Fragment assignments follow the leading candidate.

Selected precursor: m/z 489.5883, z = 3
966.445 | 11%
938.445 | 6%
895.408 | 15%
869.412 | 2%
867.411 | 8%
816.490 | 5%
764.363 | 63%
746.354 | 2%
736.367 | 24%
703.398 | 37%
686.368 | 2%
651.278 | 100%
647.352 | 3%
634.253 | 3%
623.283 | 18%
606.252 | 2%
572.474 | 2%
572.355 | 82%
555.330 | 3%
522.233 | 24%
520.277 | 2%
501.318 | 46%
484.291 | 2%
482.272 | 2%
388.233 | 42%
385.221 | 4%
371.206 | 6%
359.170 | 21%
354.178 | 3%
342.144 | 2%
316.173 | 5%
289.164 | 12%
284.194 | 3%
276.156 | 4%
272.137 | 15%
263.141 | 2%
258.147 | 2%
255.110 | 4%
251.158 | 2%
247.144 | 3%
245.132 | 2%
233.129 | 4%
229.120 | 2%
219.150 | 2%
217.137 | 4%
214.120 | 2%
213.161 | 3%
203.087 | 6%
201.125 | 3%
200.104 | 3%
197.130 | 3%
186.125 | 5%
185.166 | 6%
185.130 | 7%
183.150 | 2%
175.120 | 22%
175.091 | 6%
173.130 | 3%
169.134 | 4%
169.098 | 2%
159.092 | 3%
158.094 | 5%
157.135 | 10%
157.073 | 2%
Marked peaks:
| m/z | ion |
|---|---|
| 175.120 | y1 |
| 289.164 | y2 |
| 388.233 | y3 |
| 501.318 | y4 |
| 572.355 | y5 |
| 703.398 | y6 |
| 816.490 | y7 |
| 359.170 | b3 |
| 522.233 | b4 |
| 651.278 | b5 |
| 764.363 | b6 |
| 895.408 | b7 |
| 966.445 | b8 |
| 158.094 | y1-NH3 |
| 272.137 | y2-NH3 |
| 371.206 | y3-NH3 |
| 484.291 | y4-NH3 |
| 555.330 | y5-NH3 |
| 686.368 | y6-NH3 |
| 342.144 | b3-NH3 |
| 634.253 | b5-NH3 |
| 746.354 | b6-H2O |
| 623.283 | a5 |
| 736.367 | a6 |
| 867.411 | a7 |
| 938.445 | a8 |
| 157.135 | int(AL-CO) |
| 175.091 | int(MA-CO) |
| 185.130 | int(AL) |
| 185.166 | int(LV-CO) |
| 186.125 | int(VN-CO) |
| 203.087 | int(MA) |
| 213.161 | int(LV) |
| 214.120 | int(VN) |
| 217.137 | int(LM-CO) |
| 245.132 | int(LM) |
| 316.173 | int(LMA) |
Proposed sequence: RSDYELMALVNR
Conf.: 0.99
PTMs: none
Theoretical neutral mass: 1465.7347 Da
Intensity explained: 90%
Bonds covered: 9 of 11
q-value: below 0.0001
Neutral mass: 1465.743 Da
Order not fixed by the main ion series: R1-D3

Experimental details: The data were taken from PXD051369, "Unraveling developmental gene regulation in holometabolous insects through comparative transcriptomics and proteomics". Sample source (organism): Bombyx mori. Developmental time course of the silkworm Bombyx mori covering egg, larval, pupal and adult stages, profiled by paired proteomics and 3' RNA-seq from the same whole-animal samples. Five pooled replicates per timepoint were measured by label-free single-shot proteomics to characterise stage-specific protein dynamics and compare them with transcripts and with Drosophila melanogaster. The enzyme used for digestion was trypsin. Fragmentation by HCD; spectra measured on Orbitrap Exploris 480.